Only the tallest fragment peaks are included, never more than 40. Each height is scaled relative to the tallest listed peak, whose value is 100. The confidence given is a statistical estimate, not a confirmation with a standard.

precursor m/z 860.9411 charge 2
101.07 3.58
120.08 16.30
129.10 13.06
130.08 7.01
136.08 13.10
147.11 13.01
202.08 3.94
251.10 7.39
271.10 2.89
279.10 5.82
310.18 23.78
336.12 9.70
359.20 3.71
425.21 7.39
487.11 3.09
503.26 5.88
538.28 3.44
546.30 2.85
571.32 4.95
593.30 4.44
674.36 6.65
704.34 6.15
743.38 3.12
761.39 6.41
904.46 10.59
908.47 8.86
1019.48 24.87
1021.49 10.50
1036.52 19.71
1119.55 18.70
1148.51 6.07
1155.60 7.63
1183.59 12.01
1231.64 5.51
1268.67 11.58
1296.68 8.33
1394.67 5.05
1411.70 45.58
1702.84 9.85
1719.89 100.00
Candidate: RFEIQSFQFLDYK (confidence 0.99)
Modified residues: none | Formula: C82H117N19O22 | Monoisotopic mass: 1719.8621 Da | Explained intensity: 52% | Backbone bonds with an ion: 9 of 12 | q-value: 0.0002 | Neutral mass: 1719.868 Da
Assignments:
imm(Q) 101.07
imm(F) 120.08
y1-H2O 129.10
imm(Y) 136.08
y1 147.11
y2 310.18
y3 425.21
y4 538.28
b4 546.30
b5 674.36
b6-H2O 743.38
b6 761.39
b7 908.47
b8-NH3 1019.48
b8 1036.52
b9 1183.59
a10 1268.67
b10 1296.68
b11-NH3 1394.67
b11 1411.70

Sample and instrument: Biological source: Acipenser baerii. Peptides were produced with trypsin as the protease. These spectra were measured on Orbitrap Exploris 480.